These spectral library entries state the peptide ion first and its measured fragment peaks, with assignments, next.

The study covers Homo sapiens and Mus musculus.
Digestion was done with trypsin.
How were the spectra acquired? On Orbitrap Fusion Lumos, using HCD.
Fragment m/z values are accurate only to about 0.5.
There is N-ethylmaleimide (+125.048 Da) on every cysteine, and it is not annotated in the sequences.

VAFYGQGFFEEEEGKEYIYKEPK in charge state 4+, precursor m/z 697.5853
143.21/15 = a2
147.26/16 = y1
171.11/35 = b2
175.07/18
185.13/18
186.22/20
187.15/15
199.27/20
219.14/17
243.19/15
244.19/61 = y2
245.15/18
259.08/18
283.18/51
284.26/16
318.23/19 = b3
406.18/16
411.25/17
497.39/17
499.20/16
501.44/17 = y4
508.15/15
641.05/19
664.41/15 = y5
667.83/15
670.77/15
680.58/15
689.29/17 = y16³⁺
709.50/15
710.49/20
715.05/15
729.83/16
737.08/19
745.57/18
757.00/22 = y12²⁺
758.15/19
770.59/16
812.60/21
821.49/32 = y13²⁺
822.38/16
823.35/17
824.44/15
835.18/22
836.11/17
851.64/15
861.43/16
867.70/15
885.89/18 = y14²⁺
886.70/24
893.40/21
936.47/16
937.51/15
940.50/17 = y7
941.60/15
959.66/73 = y15²⁺
960.44/32
1033.54/31
1053.56/19
1061.79/100 = y17²⁺
1062.57/48
1125.64/17 = y18²⁺
1154.40/95 = y19²⁺
1155.40/38
1236.69/18 = y10-H2O
Confidence: secure

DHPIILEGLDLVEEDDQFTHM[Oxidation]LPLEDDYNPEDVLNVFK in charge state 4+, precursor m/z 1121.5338
147.16/14 = y1
183.09/17
201.09/12
211.16/15
227.23/16
253.14/28 = b2
294.13/21 = y2
340.20/14
342.18/22
354.15/12
453.14/11
455.24/18
463.25/17 = b4
485.45/11
507.31/26 = y4
528.30/10
531.00/48 = y9²⁺
531.85/10
552.27/34 = b10²⁺
570.17/33
576.34/24 = b5
620.45/16 = y5
689.43/18 = b6
690.41/10 = b6 iso1
719.34/22 = y6
767.44/12
818.40/21 = b7
834.48/19 = y7
847.30/14
849.21/11 = y14²⁺
875.52/15 = b8
876.33/12
954.07/16 = y16²⁺
963.54/17 = y8
964.60/17
1030.74/11
1060.60/100 = y9
1061.59/57 = y9 iso1
1062.74/16
1103.55/38 = b10
1104.57/28 = b10 iso1
1106.75/16
1150.27/11 = b20-H2O²⁺
1159.40/13 = b20²⁺
1174.69/35 = y10
1175.66/13 = y10 iso1
1210.68/11
1216.71/25 = b11
1217.68/15 = b11 iso1
1232.83/37 = b21²⁺
1262.55/11
1275.57/11
1284.58/10
1289.33/54 = b22²⁺
1290.30/34
1315.76/19 = b12
1316.76/15 = b12 iso1
1337.67/14 = y11
1394.88/18
1400.67/10
1444.84/11 = b13
1453.74/13
1569.71/10
1574.35/14
Confidence: secure

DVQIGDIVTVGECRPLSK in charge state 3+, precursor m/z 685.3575
147.11/10 = y1
169.17/10
173.12/8
187.13/100 = a2
188.17/10
197.15/11 = b2-H2O
201.18/14
214.21/18
215.13/50 = b2
216.13/8
219.13/13
225.16/6
232.19/10
243.17/6
286.13/29
343.19/41 = b3
344.15/10
385.24/13
396.12/7
397.26/15
399.22/8
444.38/11 = y4
468.35/9
482.25/14
510.26/9
557.44/12 = y9²⁺
608.09/44 = y10²⁺
609.05/16
657.56/22 = y11²⁺
658.42/9
714.12/21 = y12²⁺
714.99/7
736.49/8
771.61/11 = y13²⁺
778.45/7
800.18/62 = y14²⁺
801.04/26
802.24/8
811.52/7 = y6-NH3
828.41/14 = y6
829.47/10
844.43/7
847.63/8 = y15-H2O²⁺
856.74/34 = y15²⁺
857.43/18
889.65/7
911.78/24
912.73/18
920.46/8 = y16²⁺
921.07/17
957.53/12 = y7
995.98/13
1014.50/78 = y8
1015.49/41 = y8 iso1
1016.46/11
1113.58/36 = y9
1114.52/17 = y9 iso1
1115.60/7
1214.63/57 = y10
1215.66/37 = y10 iso1
1216.63/13
1313.70/20 = y11
1314.72/15 = y11 iso1
1315.65/8
Confidence: secure